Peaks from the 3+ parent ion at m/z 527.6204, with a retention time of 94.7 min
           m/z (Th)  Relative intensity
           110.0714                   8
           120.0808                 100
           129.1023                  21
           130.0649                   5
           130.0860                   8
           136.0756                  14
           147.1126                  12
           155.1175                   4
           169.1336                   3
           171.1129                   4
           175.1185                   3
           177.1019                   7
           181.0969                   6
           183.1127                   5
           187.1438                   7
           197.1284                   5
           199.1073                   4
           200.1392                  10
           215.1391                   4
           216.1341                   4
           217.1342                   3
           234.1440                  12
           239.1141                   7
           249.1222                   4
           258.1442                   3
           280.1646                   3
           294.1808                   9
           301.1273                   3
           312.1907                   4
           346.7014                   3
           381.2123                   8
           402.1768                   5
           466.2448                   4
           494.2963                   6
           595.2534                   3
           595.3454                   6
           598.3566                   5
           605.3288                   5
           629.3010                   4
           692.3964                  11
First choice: NLTHYLFPTLFSK
Confidence: near certain
Mods: none | Molecular formula: C77H113N17O19 | Theoretical neutral mass: 1579.8399 Da | Intensity explained: 85% | Backbone bonds with an ion: 8 of 12 | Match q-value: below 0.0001 | Protein's organism: Priestia megaterium | Measured neutral mass: 1579.839 Da | Order not shown by the fragments: N1-H4, L6-F7
Marked peaks: 120.0808 immonium F; 129.1023 y1-H2O; 136.0756 immonium Y; 147.1126 y1; 234.1440 y2; 692.3964 y6; 200.1392 a2; 294.1808 int(PTL-H2O); 130.0860 y1-NH3; 110.0714 immonium H; 381.2123 y3; 187.1438 int(LT-CO); 239.1141 int(TH); 494.2963 y4; 595.3454 y5; 181.0969 int(PT-H2O); 402.1768 int(THY); 197.1284 int(LT-H2O); 466.2448 b4; 215.1391 int(LT); 216.1341 y2-H2O; 171.1129 int(PT-CO); 312.1907 int(PTL); 199.1073 int(PT); 629.3010 b5; 346.7014 y6++; 301.1273 int(HY)

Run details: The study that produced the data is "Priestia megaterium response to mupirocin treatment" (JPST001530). The sample was prepared from Priestia megaterium NBRC 15308 = ATCC 14581. Sample details: strain: NBRC 15308 (ATCC 14581). The proteins were cleaved with trypsin. Instrument = Q Exactive.